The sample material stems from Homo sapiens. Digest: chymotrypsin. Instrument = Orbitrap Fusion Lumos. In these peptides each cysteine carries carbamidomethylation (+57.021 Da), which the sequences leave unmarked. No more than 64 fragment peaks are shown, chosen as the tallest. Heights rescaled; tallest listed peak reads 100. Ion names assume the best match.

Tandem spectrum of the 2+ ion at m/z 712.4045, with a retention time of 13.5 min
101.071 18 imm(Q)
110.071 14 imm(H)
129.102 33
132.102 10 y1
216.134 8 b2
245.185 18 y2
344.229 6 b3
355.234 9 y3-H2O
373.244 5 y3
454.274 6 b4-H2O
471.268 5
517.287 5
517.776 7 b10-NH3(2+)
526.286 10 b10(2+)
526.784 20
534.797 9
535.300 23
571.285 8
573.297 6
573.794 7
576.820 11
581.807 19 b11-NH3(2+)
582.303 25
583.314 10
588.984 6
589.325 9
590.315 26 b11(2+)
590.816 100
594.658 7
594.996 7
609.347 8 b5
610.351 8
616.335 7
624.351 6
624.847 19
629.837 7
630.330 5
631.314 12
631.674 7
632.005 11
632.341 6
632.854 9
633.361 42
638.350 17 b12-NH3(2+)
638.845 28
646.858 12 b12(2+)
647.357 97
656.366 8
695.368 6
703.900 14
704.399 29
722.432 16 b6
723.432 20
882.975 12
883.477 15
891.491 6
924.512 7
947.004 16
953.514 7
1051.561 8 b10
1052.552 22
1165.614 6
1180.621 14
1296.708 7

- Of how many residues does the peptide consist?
  It has 13 residues.

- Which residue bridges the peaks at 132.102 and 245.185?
  Difference 113.083, in line with leucine or isoleucine (L/I) (residue mass 113.084).

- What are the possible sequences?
  KSKQHLGGSQQLL (99%)